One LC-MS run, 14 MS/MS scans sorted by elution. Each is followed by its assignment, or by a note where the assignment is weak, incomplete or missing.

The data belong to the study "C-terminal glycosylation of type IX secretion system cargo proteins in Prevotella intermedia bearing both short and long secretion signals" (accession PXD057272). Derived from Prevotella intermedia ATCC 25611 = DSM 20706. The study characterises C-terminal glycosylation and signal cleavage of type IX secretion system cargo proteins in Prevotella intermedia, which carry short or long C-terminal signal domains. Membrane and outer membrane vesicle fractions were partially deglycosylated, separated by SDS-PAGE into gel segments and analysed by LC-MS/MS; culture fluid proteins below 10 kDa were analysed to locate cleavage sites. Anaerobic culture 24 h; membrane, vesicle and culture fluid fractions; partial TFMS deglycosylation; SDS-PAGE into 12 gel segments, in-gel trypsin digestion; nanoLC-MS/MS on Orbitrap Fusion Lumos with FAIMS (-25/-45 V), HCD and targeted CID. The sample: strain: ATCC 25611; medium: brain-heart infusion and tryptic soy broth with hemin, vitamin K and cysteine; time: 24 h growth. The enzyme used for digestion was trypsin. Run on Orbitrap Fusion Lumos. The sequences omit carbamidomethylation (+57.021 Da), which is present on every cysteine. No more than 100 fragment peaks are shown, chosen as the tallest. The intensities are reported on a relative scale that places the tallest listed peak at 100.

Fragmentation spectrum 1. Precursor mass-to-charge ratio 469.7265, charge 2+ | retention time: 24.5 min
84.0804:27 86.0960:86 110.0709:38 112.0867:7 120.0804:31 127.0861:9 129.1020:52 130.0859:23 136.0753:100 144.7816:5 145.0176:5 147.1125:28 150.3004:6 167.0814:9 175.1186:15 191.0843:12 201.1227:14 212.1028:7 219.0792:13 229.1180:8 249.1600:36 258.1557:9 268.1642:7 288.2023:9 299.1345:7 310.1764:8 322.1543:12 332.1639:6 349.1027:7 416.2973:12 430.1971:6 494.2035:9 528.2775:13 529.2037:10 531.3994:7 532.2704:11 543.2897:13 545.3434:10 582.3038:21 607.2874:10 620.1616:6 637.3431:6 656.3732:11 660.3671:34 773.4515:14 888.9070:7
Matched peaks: 86.0960 [Imm-L/I], 112.0867 [Imm-R-NH3], 175.1186 [y1], 191.0843 [a2], 219.0792 [b2], 258.1557 [y2-CH4SO], 268.1642 [b3-CH4SO], 322.1543 [y2], 332.1639 [b3], 494.2035 [y4], 543.2897 [y5-CH4SO], 607.2874 [y5], 656.3732 [y6-CH4SO]
Likeliest peptide: M[+15.9949]AILGDM[+15.9949]R, 65%

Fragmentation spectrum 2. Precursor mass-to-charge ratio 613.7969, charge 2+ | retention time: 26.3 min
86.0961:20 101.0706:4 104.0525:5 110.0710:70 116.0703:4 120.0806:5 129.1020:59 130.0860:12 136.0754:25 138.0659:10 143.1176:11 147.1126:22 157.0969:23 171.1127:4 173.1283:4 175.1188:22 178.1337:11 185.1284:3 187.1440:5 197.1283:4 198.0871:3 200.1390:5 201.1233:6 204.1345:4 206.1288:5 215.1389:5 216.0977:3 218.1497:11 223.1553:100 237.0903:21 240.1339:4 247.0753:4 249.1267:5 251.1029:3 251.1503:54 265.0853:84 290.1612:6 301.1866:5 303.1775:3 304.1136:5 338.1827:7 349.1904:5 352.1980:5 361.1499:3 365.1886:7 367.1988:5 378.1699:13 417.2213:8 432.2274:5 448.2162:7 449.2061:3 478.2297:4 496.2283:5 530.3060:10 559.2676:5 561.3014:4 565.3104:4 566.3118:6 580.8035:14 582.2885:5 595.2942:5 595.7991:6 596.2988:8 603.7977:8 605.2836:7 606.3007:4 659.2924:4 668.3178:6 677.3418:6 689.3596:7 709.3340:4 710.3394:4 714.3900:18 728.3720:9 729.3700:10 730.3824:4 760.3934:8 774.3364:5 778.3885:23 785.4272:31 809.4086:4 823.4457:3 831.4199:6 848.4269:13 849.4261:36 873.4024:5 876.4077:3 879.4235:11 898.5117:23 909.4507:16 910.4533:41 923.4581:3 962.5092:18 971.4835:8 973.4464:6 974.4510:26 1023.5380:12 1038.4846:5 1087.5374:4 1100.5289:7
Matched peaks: none made
Likeliest peptide: unidentified
Several fragments fit a peptide of similar m/z: HITVNYMM[+15.9949]AK, charge 2, m/z 612.30; its peaks: 147.1126 [y1], 218.1497 [y2], 251.1503 [b2], 352.1980 [b3], 496.2283 [y4], 565.3104 [b5], 659.2924 [y5], 728.3720 [b6], 973.4464 [y8]

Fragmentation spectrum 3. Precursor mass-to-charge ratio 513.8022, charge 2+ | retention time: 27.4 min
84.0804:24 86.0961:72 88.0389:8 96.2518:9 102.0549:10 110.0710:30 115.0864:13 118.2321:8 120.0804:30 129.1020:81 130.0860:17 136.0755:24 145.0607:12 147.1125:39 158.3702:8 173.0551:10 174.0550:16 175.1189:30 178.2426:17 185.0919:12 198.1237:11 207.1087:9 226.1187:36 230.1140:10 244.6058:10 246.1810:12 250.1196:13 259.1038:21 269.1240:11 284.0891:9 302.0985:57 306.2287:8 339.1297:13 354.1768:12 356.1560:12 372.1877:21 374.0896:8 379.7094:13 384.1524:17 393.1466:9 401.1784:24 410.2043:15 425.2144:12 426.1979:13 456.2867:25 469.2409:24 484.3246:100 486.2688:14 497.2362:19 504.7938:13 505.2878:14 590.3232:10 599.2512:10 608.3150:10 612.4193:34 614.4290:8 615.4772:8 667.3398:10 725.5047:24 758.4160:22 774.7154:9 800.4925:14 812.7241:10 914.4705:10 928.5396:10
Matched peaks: none made
Likeliest peptide: unassigned

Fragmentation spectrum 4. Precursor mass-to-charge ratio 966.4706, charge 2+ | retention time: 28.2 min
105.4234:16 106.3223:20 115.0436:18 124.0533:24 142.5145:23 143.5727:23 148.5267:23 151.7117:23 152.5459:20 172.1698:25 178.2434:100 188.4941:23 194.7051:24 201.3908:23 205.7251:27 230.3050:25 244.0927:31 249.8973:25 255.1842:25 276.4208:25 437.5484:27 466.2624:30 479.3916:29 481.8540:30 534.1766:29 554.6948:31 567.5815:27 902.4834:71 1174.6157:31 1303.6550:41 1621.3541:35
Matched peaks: none made
Likeliest peptide: no reliable match

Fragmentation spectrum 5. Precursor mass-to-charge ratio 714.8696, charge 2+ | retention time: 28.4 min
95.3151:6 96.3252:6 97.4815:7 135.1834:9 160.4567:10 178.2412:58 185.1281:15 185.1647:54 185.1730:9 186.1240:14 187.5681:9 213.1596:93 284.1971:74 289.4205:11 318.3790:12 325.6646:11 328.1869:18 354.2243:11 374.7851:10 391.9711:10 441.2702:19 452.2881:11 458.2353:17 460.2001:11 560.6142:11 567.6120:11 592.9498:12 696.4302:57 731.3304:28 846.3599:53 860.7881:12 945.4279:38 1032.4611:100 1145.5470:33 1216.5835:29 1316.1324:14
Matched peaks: none made
Likeliest peptide: unidentified

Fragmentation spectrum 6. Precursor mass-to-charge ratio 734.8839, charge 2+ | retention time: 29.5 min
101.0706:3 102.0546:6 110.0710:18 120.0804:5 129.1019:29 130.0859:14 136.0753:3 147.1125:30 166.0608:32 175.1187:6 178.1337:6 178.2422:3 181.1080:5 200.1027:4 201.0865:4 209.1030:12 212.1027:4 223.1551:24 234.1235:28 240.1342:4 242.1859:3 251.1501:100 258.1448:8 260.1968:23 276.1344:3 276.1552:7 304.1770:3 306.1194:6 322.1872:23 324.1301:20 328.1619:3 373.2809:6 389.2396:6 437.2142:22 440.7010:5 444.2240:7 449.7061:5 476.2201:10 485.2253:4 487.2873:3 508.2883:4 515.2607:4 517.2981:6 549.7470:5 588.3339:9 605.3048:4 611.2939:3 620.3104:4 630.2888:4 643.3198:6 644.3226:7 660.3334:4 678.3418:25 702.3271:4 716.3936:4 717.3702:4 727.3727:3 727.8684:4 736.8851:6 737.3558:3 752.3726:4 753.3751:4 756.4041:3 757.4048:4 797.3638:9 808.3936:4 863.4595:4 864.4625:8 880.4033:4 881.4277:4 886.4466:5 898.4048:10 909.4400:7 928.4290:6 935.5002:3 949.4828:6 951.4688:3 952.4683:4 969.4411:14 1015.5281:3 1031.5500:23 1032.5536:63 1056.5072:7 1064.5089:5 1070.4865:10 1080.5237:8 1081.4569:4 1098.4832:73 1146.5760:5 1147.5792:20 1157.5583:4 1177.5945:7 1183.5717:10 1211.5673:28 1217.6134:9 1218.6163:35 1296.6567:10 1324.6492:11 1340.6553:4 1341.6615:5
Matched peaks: 101.0706 [Imm-Q], 102.0546 [Imm-E], 110.0710 [Imm-H], 120.0804 [Imm-F], 129.1019 [y1-H2O], 130.0859 [y1-NH3], 147.1125 [y1], 223.1551 [a2], 251.1501 [b2], 258.1448 [y2-H2O], 276.1552 [y2], 304.1770 [b3-H2O], 322.1872 [b3], 324.1301 [int HAD], 328.1619 [int QAQ], 389.2396 [y3], 437.2142 [b4], 444.2240 [int PAFQ], 515.2607 [int PAFQA], 517.2981 [y4], 588.3339 [y5], 605.3048 [b6], 643.3198 [int PAFQAQ], 644.3226 [int PAFQAQ isotope], 716.3936 [y6], 752.3726 [b7], 753.3751 [b7 isotope], 863.4595 [y7], 864.4625 [y7 isotope], 951.4688 [b9], 952.4683 [b9 isotope], 1031.5500 [y9], 1032.5536 [y9 isotope], 1146.5760 [y10], 1147.5792 [y10 isotope], 1217.6134 [y11], 1218.6163 [y11 isotope]
Likeliest peptide: LHADPAFQAQLEK picked at isotope +1, 90%
Chemical formula: C66H102N18O20
Residues whose order the peaks leave open: L1-H2, P5-A6
Probable second peptide in the scan: RQYYGETAEILK, charge 2, m/z 735.88; its peaks: 260.1968 [y2], 373.2809 [y3], 611.2939 [b4], 898.4048 [b7], 969.4411 [b8], 1098.4832 [b9], 1211.5673 [b10], 1324.6492 [b11]

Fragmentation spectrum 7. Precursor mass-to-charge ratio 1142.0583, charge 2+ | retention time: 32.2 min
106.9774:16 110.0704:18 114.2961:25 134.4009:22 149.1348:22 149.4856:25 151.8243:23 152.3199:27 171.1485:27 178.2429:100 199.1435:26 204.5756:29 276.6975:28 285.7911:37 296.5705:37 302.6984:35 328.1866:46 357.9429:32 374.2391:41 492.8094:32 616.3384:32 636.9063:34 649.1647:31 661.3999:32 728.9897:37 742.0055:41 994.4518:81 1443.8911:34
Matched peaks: none made
Likeliest peptide: unknown

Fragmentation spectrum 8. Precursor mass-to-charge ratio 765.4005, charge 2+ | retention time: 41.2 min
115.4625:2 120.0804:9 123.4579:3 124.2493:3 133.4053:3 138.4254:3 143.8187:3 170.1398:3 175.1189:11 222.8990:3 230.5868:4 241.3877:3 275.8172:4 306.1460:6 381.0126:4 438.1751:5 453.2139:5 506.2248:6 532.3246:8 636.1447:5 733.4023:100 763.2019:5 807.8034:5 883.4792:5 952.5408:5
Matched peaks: 120.0804 [Imm-F], 175.1189 [y1], 306.1460 [b3], 453.2139 [b4], 532.3246 [y4], 733.4023 [precursor-CH4SO++]
Likeliest peptide: SAFFIEM[+15.9949]RPFLR, 80%

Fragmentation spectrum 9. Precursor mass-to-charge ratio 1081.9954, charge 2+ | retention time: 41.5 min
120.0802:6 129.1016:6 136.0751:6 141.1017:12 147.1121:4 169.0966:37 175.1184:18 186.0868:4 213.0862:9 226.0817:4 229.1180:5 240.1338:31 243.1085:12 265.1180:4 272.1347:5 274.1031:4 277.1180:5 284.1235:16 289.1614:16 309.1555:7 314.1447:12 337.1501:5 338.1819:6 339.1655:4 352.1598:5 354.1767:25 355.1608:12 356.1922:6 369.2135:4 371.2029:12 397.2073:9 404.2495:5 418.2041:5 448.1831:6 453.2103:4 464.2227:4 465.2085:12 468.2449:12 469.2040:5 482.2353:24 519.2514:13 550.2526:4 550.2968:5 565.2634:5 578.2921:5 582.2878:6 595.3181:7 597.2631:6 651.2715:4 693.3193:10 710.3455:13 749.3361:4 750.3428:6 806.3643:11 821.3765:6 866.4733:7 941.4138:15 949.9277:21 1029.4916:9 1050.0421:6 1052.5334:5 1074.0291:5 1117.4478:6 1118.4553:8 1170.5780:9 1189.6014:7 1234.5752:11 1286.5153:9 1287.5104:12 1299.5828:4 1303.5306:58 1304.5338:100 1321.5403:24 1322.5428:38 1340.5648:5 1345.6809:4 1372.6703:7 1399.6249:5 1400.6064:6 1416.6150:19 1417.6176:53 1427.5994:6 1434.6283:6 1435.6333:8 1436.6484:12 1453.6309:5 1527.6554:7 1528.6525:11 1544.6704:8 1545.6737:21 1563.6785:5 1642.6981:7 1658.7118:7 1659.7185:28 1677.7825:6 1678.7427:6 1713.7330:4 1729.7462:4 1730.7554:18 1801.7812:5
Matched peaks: 136.0751 [Imm-Y], 175.1184 [y1], 338.1819 [y2], 550.2526 [b5], 693.3193 [y5], 941.4138 [y7], 1234.5752 [y10-CH4SO], 1399.6249 [y11]
Likeliest peptide: IGDTYITTPIM[+15.9949]M[+15.9949]TPEEYR, 35%

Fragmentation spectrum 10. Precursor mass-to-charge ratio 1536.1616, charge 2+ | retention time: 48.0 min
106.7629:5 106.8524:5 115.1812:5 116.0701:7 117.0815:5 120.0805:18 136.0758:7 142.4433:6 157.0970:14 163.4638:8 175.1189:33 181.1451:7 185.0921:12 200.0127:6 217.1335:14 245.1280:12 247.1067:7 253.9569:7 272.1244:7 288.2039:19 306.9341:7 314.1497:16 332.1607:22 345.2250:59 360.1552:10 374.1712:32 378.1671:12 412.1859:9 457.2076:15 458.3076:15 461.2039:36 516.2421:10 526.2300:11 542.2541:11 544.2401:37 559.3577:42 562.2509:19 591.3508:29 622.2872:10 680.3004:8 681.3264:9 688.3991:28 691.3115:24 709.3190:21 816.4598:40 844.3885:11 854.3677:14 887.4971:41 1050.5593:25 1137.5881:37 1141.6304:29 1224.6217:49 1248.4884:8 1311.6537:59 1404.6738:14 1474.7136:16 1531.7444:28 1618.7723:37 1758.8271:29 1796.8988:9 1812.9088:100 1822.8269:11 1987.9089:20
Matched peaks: none made
Likeliest peptide: unidentified
Several fragments fit a peptide of similar m/z: SPFETFYM[+15.9949]GGDGM[+15.9949]SGYSSSYAQETIGLR, charge 2, m/z 1535.65; its peaks: 175.1189 [y1], 185.0921 [b2], 288.2039 [y2], 332.1607 [b3], 345.2250 [y3], 458.3076 [y4], 461.2039 [b4], 559.3577 [y5], 562.2509 [b5], 688.3991 [y6], 709.3190 [b6], 816.4598 [y7], 887.4971 [y8], 1050.5593 [y9], 1137.5881 [y10], 1224.6217 [y11], 1248.4884 [b11], 1311.6537 [y12], 1474.7136 [y13], 1531.7444 [y14], 1618.7723 [y15], 1822.8269 [y17]

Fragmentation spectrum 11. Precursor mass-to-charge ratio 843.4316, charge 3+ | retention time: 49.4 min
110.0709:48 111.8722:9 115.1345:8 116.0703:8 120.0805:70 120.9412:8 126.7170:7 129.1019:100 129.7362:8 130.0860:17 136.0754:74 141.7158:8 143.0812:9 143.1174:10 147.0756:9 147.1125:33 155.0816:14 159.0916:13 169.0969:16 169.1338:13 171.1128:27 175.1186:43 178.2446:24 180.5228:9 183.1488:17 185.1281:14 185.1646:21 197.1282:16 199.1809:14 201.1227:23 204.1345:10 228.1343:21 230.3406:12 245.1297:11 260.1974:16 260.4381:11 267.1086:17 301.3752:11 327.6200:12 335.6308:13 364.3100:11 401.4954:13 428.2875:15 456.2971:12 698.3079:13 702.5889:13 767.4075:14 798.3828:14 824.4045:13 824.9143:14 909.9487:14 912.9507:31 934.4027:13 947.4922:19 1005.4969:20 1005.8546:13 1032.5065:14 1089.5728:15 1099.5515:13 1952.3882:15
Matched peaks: none made
Likeliest peptide: unknown

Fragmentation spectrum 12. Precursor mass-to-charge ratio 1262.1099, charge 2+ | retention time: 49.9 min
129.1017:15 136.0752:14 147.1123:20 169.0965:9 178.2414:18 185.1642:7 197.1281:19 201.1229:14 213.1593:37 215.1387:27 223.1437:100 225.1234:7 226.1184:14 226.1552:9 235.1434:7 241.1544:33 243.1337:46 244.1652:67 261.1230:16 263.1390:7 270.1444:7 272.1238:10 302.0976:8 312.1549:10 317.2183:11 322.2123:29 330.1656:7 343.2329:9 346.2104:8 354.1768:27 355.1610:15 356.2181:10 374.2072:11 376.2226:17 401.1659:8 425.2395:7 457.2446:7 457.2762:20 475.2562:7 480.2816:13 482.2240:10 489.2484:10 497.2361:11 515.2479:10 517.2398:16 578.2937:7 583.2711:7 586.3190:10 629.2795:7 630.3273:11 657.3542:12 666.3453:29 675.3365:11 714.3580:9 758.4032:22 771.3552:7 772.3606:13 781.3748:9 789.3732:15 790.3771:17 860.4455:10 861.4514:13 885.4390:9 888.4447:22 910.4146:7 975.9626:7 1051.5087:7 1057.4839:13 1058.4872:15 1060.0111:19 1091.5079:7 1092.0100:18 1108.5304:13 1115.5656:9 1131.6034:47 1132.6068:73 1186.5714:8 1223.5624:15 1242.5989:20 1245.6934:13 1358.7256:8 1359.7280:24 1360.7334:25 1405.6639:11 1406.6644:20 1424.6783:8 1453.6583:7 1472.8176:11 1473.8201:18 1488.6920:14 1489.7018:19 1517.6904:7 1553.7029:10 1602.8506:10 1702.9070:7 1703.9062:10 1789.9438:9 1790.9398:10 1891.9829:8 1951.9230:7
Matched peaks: none made
Likeliest peptide: unknown
Several fragments fit a peptide of similar m/z: IELSSTTSTEINLPYITAEGGVPK, charge 2, m/z 1260.65; its peaks: 147.1123 [y1], 243.1337 [b2], 244.1652 [y2], 343.2329 [y3], 356.2181 [b3], 457.2762 [y5], 586.3190 [y6], 657.3542 [y7], 758.4032 [y8], 1131.6034 [y11], 1358.7256 [y13]

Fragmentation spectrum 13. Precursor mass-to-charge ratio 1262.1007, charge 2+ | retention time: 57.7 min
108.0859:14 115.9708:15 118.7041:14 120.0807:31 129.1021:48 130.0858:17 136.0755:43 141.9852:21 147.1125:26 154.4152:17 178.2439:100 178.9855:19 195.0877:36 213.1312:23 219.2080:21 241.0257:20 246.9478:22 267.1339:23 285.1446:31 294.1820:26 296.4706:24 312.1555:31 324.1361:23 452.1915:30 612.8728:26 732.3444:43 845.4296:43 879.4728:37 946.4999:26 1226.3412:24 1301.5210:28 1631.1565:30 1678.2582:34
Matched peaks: 120.0807 [Imm-F], 129.1021 [y1-H2O], 130.0858 [y1-NH3], 136.0755 [Imm-Y], 147.1125 [y1], 195.0877 [b2], 294.1820 [y2], 732.3444 [b7], 845.4296 [b8], 879.4728 [y7]
Likeliest peptide: HGVFGYAIVGDSYYDAITNWFK, 90%
Chemical formula: C121H163N27O33
Residues whose order the peaks leave open: H1-G2, V3-A7, V9-D15, A16-W20

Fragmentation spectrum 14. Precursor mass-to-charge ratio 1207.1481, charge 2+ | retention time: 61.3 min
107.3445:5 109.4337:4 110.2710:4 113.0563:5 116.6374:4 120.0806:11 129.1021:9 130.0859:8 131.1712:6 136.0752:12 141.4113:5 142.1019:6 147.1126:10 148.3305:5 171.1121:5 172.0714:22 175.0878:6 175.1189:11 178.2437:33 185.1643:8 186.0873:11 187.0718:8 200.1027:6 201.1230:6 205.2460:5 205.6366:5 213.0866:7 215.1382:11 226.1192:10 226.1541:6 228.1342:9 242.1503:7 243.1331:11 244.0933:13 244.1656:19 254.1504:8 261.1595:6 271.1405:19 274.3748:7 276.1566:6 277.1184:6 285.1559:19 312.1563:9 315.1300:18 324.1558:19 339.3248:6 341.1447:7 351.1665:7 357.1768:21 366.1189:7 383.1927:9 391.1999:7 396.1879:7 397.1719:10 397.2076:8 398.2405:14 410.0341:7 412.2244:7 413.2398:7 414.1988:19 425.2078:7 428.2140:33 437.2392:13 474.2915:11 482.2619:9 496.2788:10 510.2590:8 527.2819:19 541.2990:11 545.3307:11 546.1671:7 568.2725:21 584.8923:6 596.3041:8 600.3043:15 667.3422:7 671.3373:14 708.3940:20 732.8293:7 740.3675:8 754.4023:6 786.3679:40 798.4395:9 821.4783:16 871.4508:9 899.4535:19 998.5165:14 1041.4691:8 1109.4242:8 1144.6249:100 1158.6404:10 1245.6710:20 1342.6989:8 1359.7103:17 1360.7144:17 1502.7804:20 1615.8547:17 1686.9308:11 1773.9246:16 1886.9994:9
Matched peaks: none made
Likeliest peptide: unidentified